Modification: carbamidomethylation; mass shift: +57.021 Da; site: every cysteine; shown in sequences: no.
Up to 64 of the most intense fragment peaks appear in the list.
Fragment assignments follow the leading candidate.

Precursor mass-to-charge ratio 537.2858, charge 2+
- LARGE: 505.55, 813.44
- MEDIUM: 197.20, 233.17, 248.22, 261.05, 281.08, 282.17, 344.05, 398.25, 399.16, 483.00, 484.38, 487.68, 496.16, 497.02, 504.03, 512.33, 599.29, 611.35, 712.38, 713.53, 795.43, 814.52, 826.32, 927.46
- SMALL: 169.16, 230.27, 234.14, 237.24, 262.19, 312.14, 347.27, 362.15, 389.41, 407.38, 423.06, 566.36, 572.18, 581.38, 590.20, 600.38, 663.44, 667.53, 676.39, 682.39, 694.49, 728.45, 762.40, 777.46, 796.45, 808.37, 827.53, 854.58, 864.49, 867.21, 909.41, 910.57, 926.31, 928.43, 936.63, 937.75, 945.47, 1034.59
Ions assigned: 233.17 [a2]; 248.22 [y2]; 261.05 [b2]; 344.05 [b3-H2O]; 347.27 [y3]; 362.15 [b3]; 398.25 [y7-H2O 2+]; 407.38 [y7 2+]; 484.38 [y4]; 572.18 [b5-H2O]; 581.38 [y5-H2O]; 590.20 [b5]; 599.29 [y5]; 600.38 [y5 13C]; 694.49 [y6-H2O]; 712.38 [y6]; 713.53 [y6 13C]; 795.43 [y7-H2O]; 808.37 [b7-H2O]; 813.44 [y7]; 814.52 [y7 13C]; 826.32 [b7]; 927.46 [b8]; 928.43 [b8 13C]
Top hit: M[Oxidation]LTIDHVTK [99%]
Modified residues: oxidation on M1
Precursor mass error: -1.5 ppm
Backbone bonds with an ion: 7 of 8
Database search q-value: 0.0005
Protein match: Uncharacterized ABC transporter ATP-binding protein YhaQ (yhaQ, C0SPB4)
Measured neutral mass: 1072.557 Da
Order not shown by the fragments: M1-L2

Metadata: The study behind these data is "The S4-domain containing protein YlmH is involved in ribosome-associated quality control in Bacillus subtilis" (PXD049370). Source organism: Bacillus subtilis subsp. subtilis str. 168. Conditions of this sample: strain: 168; material: cells; medium: LB; extract: anti-FLAG affinity pull-down, in-gel tryptic digest. enzyme=trypsin. Instrument = Q Exactive Plus. Expect fragment mass errors of up to 0.5 m/z.